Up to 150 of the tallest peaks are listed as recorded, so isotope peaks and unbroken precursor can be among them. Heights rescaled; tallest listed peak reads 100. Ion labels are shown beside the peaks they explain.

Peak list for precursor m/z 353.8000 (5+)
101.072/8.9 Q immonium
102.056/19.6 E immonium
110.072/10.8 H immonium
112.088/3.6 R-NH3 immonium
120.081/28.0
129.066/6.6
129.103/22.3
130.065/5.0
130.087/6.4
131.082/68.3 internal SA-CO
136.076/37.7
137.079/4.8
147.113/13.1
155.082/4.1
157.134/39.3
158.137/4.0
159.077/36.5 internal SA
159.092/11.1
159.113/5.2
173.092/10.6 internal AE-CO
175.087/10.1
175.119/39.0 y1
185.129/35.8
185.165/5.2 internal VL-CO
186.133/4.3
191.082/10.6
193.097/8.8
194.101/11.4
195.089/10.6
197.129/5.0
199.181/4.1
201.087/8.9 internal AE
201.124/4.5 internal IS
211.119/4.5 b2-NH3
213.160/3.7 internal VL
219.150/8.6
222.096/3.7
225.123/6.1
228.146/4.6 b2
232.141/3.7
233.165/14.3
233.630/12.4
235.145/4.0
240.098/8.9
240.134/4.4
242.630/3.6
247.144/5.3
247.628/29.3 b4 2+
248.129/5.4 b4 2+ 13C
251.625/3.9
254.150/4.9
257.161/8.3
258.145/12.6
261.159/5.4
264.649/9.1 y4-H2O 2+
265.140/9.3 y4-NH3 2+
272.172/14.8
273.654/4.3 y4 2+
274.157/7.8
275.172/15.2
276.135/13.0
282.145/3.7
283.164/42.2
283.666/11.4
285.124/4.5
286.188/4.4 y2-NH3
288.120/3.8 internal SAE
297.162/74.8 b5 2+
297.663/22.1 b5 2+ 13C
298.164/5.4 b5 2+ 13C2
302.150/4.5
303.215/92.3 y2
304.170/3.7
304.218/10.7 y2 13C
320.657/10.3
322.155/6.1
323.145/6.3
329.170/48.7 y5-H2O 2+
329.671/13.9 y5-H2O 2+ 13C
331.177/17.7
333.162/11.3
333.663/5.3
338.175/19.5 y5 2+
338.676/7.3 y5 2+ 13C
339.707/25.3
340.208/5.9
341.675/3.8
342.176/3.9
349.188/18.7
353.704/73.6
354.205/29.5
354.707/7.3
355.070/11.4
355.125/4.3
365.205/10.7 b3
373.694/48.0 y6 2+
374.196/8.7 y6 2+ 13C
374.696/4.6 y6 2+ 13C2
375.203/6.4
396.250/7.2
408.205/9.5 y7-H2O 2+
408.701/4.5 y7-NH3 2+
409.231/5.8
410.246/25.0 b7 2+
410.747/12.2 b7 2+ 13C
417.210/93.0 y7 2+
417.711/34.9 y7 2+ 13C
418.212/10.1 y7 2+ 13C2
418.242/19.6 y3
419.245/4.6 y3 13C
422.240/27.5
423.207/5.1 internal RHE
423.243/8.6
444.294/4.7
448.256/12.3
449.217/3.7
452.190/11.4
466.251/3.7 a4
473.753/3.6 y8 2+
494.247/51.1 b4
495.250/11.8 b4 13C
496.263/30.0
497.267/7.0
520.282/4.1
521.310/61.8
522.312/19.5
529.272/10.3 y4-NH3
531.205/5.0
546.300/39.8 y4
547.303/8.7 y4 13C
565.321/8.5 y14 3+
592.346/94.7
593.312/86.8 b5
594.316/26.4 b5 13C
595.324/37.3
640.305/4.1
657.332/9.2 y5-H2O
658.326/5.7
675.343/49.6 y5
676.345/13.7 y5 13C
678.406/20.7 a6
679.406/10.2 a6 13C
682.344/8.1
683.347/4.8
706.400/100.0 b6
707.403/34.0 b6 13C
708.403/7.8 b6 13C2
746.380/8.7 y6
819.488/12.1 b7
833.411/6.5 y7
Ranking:
* ARHEVLLISAEQDKR	firm
Modified residues: none; Chemical formula: C75H129N25O24; Cleavages seen: 14 of 14; Species: Homo sapiens; Neutral mass: 1763.964 Da; Residues the ladder does not order: none

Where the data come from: Source organism: Homo sapiens. Conditions of this sample: material: bladder tissue; method: LC-MS/MS, Q Exactive HF. Digest: trypsin. The spectra were recorded with HCD fragmentation.